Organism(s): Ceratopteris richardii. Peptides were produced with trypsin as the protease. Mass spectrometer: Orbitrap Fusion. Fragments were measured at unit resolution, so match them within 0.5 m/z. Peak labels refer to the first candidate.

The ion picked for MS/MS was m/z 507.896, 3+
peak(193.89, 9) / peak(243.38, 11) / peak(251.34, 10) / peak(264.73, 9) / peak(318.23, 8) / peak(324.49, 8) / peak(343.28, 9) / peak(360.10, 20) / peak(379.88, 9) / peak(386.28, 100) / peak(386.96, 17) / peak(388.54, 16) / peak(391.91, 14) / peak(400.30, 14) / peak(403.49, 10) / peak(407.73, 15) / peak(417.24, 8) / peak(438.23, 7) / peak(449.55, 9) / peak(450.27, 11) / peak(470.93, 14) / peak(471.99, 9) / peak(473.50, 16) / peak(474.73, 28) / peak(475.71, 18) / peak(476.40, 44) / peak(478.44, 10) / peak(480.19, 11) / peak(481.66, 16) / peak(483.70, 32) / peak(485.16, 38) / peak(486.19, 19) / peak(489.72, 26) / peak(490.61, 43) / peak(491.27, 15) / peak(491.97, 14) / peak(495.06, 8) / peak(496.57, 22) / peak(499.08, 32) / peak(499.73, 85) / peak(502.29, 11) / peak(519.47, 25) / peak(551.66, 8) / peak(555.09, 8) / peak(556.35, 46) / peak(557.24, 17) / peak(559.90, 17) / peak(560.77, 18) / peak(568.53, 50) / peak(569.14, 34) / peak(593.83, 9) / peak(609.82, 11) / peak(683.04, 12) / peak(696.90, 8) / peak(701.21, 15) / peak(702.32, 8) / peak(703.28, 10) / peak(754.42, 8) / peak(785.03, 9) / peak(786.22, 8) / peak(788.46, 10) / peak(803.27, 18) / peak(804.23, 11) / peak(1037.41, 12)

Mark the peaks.
* 193.89 = y3^2+
* 243.38 = y4^2+
* 360.10 = y6^2+
* 386.28 = y3
* 417.24 = y7^2+
* 483.70 = b8^2+
* 485.16 = y4
* 489.72 = y9^2+
* 502.29 = prec-H2O^3+
* 519.47 = b9^2+
* 556.35 = y5
* 557.24 = y5 iso1
* 559.90 = b10-H2O^2+
* 568.53 = b10^2+
* 696.90 = y12^2+
* 803.27 = b7
* 804.23 = b7 iso1
* 1037.41 = b9

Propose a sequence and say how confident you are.
EHYDSGNYAVPNR (confidence 0.99)

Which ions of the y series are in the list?
y3, y4, y5, y6, y7, y9 and y12.